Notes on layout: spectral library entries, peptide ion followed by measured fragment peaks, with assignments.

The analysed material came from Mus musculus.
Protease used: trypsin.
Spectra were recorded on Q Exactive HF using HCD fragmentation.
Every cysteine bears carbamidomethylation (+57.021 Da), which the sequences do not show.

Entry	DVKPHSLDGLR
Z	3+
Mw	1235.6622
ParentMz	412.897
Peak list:
110.072 : 45% <Imm-H>
112.087 : 5% <Imm-R-NH3>
115.087 : 10%
116.071 : 6%
120.081 : 37%
127.087 : 10%
129.066 : 4%
129.103 : 100%
130.087 : 18%
136.076 : 21%
142.086 : 8%
143.118 : 4%
147.113 : 16%
148.076 : 12%
155.118 : 4%
158.093 : 14% <y1-NH3>
166.061 : 9%
167.093 : 7%
169.097 : 6%
173.129 : 10%
175.119 : 50% <y1>
183.113 : 7%
187.108 : 59% <a2>
193.097 : 44%
197.129 : 5%
199.108 : 4%
201.123 : 10%
207.113 : 5%
207.124 : 5%
209.129 : 6%
213.099 : 9%
215.103 : 4% <b2>
225.098 : 6%
226.155 : 6%
229.130 : 9%
235.119 : 28%
239.114 : 5%
240.135 : 6%
244.166 : 4%
258.145 : 6%
261.160 : 4%
267.109 : 9%
271.177 : 5% <y2-NH3>
276.155 : 6%
280.112 : 6%
288.203 : 16% <y2>
300.156 : 5%
306.181 : 13%
310.188 : 4%
345.225 : 51% <y3>
361.183 : 6%
385.101 : 9%
385.300 : 8%
390.212 : 8% <y7-H2O^2>
399.217 : 10% <y7^2>
438.739 : 4% <y8-H2O^2>
460.252 : 18% <y4>
492.224 : 29%
573.337 : 13% <y5>
605.309 : 16%
642.358 : 9% <y6-H2O>
660.369 : 32% <y6>
797.428 : 10% <y7>
894.480 : 8% <y8>
Confidence: 99%

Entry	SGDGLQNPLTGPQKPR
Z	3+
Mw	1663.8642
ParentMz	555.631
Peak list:
110.072 : 29%
117.066 : 15% <a2>
120.081 : 28%
127.050 : 11% <b2-H2O>
127.087 : 13%
129.066 : 15%
129.103 : 100%
130.065 : 69%
130.087 : 31%
132.081 : 22%
133.043 : 13%
136.076 : 24%
141.066 : 10%
145.061 : 25% <b2>
147.113 : 33%
155.082 : 10%
159.092 : 77%
167.082 : 10%
170.060 : 14%
171.077 : 14%
171.113 : 17%
175.119 : 34% <y1>
183.150 : 12%
185.129 : 10%
187.087 : 17%
199.108 : 35%
201.124 : 14%
225.098 : 12%
226.119 : 10%
226.155 : 14%
227.103 : 34%
227.114 : 16%
240.135 : 22%
244.141 : 11%
244.157 : 10%
244.166 : 60%
261.124 : 11%
272.172 : 20% <y2>
275.208 : 11%
285.087 : 31%
288.203 : 19%
384.189 : 12%
390.166 : 21%
412.184 : 10% <b5-H2O>
474.232 : 14%
490.266 : 10%
491.214 : 17%
502.227 : 30%
508.277 : 15%
603.275 : 31%
625.379 : 13% <y5>
631.270 : 70%
664.368 : 23%
682.400 : 23% <y6>
691.338 : 14%
728.413 : 11%
734.374 : 40%
783.449 : 42% <y7>
803.317 : 21%
855.471 : 10%
895.429 : 15%
896.531 : 10% <y8>
932.374 : 22%
993.587 : 31% <y9>
Confidence: 99%